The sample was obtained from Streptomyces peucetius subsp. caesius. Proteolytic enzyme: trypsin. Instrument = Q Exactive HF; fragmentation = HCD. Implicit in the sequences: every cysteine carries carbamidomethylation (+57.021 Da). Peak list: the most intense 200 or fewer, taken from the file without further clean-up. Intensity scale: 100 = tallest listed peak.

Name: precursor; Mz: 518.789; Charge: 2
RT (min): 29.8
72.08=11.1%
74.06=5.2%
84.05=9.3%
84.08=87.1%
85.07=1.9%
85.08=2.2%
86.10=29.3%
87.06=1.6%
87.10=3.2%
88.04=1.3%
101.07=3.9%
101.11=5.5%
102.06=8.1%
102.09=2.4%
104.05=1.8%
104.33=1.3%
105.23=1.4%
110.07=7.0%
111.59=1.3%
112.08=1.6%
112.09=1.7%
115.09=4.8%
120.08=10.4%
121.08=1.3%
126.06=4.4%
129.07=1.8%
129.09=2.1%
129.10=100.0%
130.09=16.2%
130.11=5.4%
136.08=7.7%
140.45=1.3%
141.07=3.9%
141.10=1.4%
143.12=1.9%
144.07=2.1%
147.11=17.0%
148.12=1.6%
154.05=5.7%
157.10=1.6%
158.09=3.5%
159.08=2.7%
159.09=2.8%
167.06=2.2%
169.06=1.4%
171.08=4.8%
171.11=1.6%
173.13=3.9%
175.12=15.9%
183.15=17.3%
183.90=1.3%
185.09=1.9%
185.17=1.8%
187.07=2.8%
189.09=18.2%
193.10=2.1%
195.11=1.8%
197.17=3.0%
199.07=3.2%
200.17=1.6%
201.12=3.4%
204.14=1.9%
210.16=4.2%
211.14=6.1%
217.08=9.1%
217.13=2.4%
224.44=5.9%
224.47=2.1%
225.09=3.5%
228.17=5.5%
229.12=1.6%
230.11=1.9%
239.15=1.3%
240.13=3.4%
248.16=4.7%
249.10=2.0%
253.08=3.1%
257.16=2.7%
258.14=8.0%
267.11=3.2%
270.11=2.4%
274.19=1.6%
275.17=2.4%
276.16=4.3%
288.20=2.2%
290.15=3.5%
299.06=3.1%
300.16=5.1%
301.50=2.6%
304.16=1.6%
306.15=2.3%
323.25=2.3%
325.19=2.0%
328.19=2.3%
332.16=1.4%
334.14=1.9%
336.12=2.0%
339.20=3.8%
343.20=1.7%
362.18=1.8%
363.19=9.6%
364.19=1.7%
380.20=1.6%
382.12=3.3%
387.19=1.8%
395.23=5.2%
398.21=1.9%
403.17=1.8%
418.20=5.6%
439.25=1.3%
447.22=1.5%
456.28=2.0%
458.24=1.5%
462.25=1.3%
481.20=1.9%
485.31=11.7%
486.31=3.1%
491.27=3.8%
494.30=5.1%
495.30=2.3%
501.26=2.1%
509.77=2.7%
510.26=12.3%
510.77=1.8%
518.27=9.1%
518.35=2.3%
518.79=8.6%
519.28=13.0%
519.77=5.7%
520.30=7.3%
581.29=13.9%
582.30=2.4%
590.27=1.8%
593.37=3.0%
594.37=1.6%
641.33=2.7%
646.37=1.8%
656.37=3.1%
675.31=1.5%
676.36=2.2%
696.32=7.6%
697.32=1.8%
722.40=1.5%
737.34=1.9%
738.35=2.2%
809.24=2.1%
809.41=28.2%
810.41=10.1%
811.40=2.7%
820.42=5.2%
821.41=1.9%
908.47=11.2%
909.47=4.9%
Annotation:
y1	147.11
y2	276.16
y3	363.19
y4	510.26
y5	581.29
y6	696.32
y7	809.41
y8	908.47
b2	228.17
b4	456.28
y1-H2O	129.10
y1-NH3	130.09
y2-H2O	258.14
b2-H2O	210.16
b2-NH3	211.14
b3-H2O	323.25
b4-NH3	439.25
b6-H2O	656.37
a1	101.11
a2	200.17
p++	518.79
internal LDA	300.16
internal VLD	328.19
internal LDAF	447.22
immonium V	72.08
immonium E-H2O	84.05
immonium K-NH3	84.08
immonium L/I	86.10
immonium D	88.04
immonium E	102.06
immonium F	120.08
immonium K-NH3 isotope	85.08
immonium L/I isotope	87.10
immonium F isotope	121.08
y1-H2O isotope	130.11
y1 isotope	148.12
y3 isotope	364.19
y5 isotope	582.30
y6 isotope	697.32
y7 isotope	810.41
y8 isotope	909.47
Matches:
#1 KVLDAFSEK, probability 99%
PTMs: none; Formula: C47H77N11O15; Intensity explained: 55%; Bond coverage: 8 of 8; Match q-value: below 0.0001; Organism: Streptomyces peucetius; Observed mass: 1035.563 Da; Residues the ladder does not order: none